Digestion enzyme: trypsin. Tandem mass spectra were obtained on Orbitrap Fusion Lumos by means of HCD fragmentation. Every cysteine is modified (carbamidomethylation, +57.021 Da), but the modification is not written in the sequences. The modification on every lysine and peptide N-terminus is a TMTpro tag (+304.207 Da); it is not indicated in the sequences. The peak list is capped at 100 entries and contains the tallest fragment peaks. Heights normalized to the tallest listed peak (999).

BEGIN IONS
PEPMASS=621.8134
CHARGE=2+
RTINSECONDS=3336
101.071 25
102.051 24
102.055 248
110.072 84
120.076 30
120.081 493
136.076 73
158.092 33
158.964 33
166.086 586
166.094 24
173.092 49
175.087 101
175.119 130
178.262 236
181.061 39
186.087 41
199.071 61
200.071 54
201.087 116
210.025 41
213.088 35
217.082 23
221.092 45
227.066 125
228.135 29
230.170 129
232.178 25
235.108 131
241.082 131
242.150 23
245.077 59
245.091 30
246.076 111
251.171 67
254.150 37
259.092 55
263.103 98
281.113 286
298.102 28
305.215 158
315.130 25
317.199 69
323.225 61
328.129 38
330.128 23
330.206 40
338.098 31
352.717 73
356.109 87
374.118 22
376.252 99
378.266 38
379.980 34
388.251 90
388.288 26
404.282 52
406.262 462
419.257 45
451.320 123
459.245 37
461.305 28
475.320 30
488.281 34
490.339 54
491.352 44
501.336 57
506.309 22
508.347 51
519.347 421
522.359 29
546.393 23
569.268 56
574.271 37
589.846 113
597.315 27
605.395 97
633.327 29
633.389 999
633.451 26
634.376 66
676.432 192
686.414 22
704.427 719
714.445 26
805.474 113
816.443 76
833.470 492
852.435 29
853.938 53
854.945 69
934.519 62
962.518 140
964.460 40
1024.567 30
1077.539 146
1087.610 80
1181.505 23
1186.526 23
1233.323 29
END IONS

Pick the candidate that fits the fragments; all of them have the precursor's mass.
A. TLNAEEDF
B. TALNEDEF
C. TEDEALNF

TLNAEEDF (A). Compare the matched b and y ions: 9 for A, 5 for B and 3 for C.

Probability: 0.99
Annotation: 102.055 -> imm(E), 120.081 -> imm(F), 158.092 -> NA-28 internal, 166.086 -> y1, 173.092 -> AE-28 internal, 186.087 -> NA internal, 201.087 -> AE internal, 217.082 -> ED-28 internal, 227.066 -> ED-18 internal, 228.135 -> LN internal, 241.082 -> EE-18 internal, 245.077 -> ED internal, 259.092 -> EE internal, 263.103 -> y2-18, 281.113 -> y2, 305.215 -> cleaved tag, 315.130 -> NAE internal, 330.128 -> AEE internal, 356.109 -> EED-18 internal, 374.118 -> EED internal, 378.266 -> a1, 406.262 -> b1, 491.352 -> a2, 501.336 -> b2-18, 519.347 -> b2, 605.395 -> a3, 633.389 -> b3, 676.432 -> a4, 686.414 -> b4-18, 704.427 -> b4, 805.474 -> a5, 816.443 -> b5-17, 833.470 -> b5, 934.519 -> a6, 962.518 -> b6, 1077.539 -> b7